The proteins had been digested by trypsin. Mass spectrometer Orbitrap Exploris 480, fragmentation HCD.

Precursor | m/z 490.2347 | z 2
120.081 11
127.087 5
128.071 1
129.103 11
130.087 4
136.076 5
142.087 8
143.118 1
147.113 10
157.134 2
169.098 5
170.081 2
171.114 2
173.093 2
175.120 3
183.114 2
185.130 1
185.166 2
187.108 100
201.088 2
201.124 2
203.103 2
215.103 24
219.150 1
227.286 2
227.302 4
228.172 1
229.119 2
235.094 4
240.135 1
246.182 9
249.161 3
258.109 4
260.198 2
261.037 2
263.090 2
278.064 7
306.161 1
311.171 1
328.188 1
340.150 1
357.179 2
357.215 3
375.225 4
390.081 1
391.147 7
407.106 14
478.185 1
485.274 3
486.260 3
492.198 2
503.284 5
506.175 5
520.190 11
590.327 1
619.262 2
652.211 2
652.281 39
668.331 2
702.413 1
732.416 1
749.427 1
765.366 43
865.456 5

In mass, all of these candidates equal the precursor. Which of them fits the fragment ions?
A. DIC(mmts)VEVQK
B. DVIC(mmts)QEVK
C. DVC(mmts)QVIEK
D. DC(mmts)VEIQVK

Selected: B, DVIC(mmts)QEVK.

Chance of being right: 99%
Labelled peaks:
129.103: y1-H2O
130.087: y1-NH3
147.113: y1
187.108: a2
201.124: int. EV-CO
215.103: b2
228.172: y2-H2O
229.119: int. EV
235.094: int. IC(mmts)-CO
246.182: y2
258.109: int. QE
263.090: int. IC(mmts)
278.064: int. C(mmts)Q
328.188: b3
357.179: int. QEV
357.215: y3-H2O
375.225: y3
391.147: int. IC(mmts)Q
407.106: int. C(mmts)QE
485.274: y4-H2O
486.260: y4-NH3
503.284: y4
506.175: int. C(mmts)QEV
520.190: int. IC(mmts)QE
652.281: y5
765.366: y6